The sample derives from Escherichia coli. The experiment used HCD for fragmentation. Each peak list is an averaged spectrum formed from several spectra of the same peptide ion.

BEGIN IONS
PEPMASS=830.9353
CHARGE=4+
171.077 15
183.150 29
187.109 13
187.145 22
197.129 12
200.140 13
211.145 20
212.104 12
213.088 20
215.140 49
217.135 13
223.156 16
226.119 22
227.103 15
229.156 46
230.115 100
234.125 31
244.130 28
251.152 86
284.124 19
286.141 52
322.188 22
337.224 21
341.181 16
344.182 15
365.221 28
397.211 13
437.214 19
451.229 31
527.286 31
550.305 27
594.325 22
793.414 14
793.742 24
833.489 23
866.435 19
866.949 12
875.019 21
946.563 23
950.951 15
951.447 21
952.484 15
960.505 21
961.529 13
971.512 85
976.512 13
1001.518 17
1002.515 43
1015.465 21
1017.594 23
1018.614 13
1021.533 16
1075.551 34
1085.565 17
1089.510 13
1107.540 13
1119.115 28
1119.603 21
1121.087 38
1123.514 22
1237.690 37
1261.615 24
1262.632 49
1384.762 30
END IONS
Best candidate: ESEVTGVKIHAEVPLSEMFGYATQLRSLTK (high, 90%)
Modifications: none
Molecular formula: C147H238N38O47S
Theoretical neutral mass: 3319.7122 Da
Intensity explained: 28%
Organism: Escherichia coli
Order not fixed by the main ion series: E1-I9, E12-V13, P14-L15, S16-M18, G20-Y21, T23-K30
Peak assignments:
971.512 y17^2
1262.632 b12-H2O
1121.087 y20^2
1237.690 y11
451.229 int. IHAE
1384.762 y12
793.742 y21^3+i
946.563 y8
1017.594 y9
322.188 int. IHA
437.214 int. HAEV
866.435 y15^2
1085.565 y19^2
793.414 y21^3
1018.614 y9+i
397.211 int. AEVP
866.949 y15^2+i